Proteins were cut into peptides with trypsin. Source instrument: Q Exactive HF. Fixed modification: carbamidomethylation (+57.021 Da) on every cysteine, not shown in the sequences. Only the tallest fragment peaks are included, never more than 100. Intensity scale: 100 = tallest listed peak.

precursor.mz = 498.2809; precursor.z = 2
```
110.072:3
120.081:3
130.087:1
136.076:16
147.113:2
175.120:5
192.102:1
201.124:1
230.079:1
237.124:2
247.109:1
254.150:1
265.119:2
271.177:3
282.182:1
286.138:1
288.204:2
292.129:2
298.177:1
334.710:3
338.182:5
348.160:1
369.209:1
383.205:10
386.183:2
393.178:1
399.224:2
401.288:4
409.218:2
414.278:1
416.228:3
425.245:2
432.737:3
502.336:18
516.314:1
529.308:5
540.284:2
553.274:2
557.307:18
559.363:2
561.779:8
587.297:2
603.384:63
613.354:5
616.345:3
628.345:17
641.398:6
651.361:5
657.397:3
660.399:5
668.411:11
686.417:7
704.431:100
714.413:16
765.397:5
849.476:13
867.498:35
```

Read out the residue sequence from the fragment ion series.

Precursor (2+) at m/z 498.2809: neutral mass 994.547 Da.

The y series goes from the C-terminus, and its starting value is water plus a proton (19.018):
y1 175.120: +156.102 = R
y2 288.204: +113.084 = L/I
y3 401.288: +113.084 = L/I
y4 502.336: +101.048 = T
y5 603.384: +101.048 = T
y6 704.431: +101.047 = T
y7 867.498: +163.067 = Y
The whole peptide (MH+) lies 128.06 above the last y ion, matching maybe Q, or A + G; order not shown

b ladder from the N-terminus, baseline proton = 1.007:
b? 292.129: +291.122 = maybe Q + Y; order not shown
b? 393.178: +101.049 = T

These singly charged ions give only part of the sequence: [128.06]YTTTLLR. L = Leu or Ile.

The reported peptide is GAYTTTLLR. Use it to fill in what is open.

GA weighs 128.059, for the gap of 128.06.
Calculated mass 994.545 Da; observed 994.547 Da.

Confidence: secure, 99%
Peak annotations:
136.08 → Y immonium
175.12 → y1
237.12 → internal YT-CO
247.11 → internal YT-H2O
265.12 → internal YT
271.18 → y2-NH3
288.20 → y2
292.13 → b3
393.18 → b4
401.29 → y3
425.25 → y7-H2O(2+)
502.34 → y4
603.38 → y5
686.42 → y6-H2O
704.43 → y6
867.50 → y7